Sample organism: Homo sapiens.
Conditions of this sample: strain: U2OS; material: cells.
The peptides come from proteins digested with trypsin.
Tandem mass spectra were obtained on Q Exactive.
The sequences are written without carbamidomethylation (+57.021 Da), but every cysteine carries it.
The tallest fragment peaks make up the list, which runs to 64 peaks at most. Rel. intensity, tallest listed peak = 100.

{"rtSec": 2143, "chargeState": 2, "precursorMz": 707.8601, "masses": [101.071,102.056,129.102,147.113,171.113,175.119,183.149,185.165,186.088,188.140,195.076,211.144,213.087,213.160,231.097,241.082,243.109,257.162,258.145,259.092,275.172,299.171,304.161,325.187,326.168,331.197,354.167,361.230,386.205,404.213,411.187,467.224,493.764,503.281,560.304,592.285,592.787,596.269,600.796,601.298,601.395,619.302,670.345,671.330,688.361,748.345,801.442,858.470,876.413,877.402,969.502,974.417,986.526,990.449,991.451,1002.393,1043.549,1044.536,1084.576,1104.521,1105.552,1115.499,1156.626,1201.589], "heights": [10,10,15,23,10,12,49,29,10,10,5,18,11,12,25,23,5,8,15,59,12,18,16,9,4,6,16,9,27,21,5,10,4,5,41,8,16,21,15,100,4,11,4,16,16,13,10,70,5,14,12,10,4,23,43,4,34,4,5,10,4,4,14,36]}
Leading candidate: EELGQGLQGVEQK, probability 99%
Mods: none; Formula: C59H99N17O23; Calculated monoisotopic mass: 1413.7100 Da; Cleavages seen: 11 of 12; Measured neutral mass: 1413.706 Da
Annotated peaks: immonium Q = 101.071, a1+ = 102.056, y1-H2O+ = 129.102, y1+ = 147.113, int. LG = 171.113, int. GQ = 186.088, a2+ = 231.097, b2-H2O+ = 241.082, int. GQG = 243.109, y2-H2O+ = 257.162, y2-NH3+ = 258.145, b2+ = 259.092, y2+ = 275.172, int. LGQ = 299.171, b3-H2O+ = 354.167, y3-H2O+ = 386.205, y3+ = 404.213, b4-H2O+ = 411.187, y9++ = 493.764, y4+ = 503.281, y5+ = 560.304, b6-H2O+ = 596.269, y6-H2O+ = 670.345, y6-NH3+ = 671.330, y6+ = 688.361, y7+ = 801.442, y8+ = 858.470, y9-NH3+ = 969.502, y9+ = 986.526, y10+ = 1043.549, y11+ = 1156.626